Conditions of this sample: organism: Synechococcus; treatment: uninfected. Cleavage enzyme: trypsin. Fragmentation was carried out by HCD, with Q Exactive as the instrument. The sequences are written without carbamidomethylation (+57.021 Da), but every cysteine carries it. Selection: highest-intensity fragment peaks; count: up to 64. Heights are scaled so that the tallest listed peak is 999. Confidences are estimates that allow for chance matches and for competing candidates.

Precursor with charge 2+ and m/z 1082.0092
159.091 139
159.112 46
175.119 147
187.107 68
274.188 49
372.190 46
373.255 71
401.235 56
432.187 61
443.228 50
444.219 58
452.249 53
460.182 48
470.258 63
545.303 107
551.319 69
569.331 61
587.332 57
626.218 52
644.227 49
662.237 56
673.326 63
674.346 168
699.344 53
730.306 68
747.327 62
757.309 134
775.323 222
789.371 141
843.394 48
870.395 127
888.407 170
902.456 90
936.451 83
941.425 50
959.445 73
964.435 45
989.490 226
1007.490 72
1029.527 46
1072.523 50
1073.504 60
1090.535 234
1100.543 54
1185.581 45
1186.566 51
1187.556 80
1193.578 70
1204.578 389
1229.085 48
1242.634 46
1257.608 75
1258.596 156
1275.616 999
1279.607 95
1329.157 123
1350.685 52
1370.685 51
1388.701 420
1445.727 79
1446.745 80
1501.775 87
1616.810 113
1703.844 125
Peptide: GTDWSDLIANTSLDEGDVVR
Estimated confidence: 0.99
Alternatives: none
Chemical formula: C91H143N25O36; Theoretical neutral mass: 2162.0128 Da; Mass error: -4.1 ppm; Intensity explained: 73%; Cleavages seen: 15 of 19; Observed mass: 2162.004 Da; Residues the ladder does not order: G1-W4, G16-D17
Explained peaks: 1275.616: y12+; 1388.701: y13+; 1204.578: y11+; 1090.535: y10+; 989.490: y9+; 775.323: b7+; 888.407: b8+; 674.346: y6+; 1258.596: y12-NH3+; 175.119: y1+; 789.371: y7+; 159.091: immonium W; 757.309: b7-H2O+; 870.395: b8-H2O+; 1703.844: y16+; 1616.810: y15+; 545.303: y5+; 902.456: y8+; 1501.775: y14+; 936.451: y17-H2O++; 1187.556: y11-NH3+; 1257.608: y12-H2O+; 959.445: b9+; 373.255: y3+; 747.327: a7+; 432.187: a4+; 662.237: b6+; 1186.566: y11-H2O+; 1370.685: y13-H2O+; 1072.523: y10-H2O+; 274.188: y2+; 644.227: b6-H2O+; 460.182: b4+